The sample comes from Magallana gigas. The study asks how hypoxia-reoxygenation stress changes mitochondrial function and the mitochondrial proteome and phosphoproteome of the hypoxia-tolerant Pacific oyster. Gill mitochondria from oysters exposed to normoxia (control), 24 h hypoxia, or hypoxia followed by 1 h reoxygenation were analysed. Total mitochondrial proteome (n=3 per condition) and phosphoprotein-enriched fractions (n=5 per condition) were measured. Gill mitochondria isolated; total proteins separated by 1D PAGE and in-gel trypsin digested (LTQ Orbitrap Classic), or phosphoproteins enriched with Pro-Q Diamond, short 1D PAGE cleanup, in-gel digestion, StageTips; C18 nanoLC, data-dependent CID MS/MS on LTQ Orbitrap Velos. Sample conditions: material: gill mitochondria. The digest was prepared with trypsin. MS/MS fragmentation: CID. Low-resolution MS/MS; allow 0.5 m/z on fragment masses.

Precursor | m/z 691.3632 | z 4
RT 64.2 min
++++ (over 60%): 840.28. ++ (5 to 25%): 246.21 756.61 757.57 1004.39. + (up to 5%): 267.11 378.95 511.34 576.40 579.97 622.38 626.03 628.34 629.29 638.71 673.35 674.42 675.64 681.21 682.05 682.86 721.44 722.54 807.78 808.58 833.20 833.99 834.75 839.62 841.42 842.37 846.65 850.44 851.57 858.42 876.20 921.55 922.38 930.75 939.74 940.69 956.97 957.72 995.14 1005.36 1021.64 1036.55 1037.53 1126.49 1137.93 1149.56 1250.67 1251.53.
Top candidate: HELELVEADLTKPESWEPAVKDVK [99%]
Mods: none | Chemical formula: C124H196N30O41 | Calculated mass: 2761.4174 Da | Mass error: +2.3 ppm | Cleavages seen: 7 of 23 | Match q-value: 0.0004 | Observed mass: 2761.424 Da
Labelled peaks: y7+ at 756.61, y2+ at 246.21, y7+ M+1 at 757.57, y14++ at 807.78, y7++ at 378.95, y17+++ at 638.71, b6+ at 721.44, b5+ at 622.38, b16++ at 939.74, b6+ M+1 at 722.54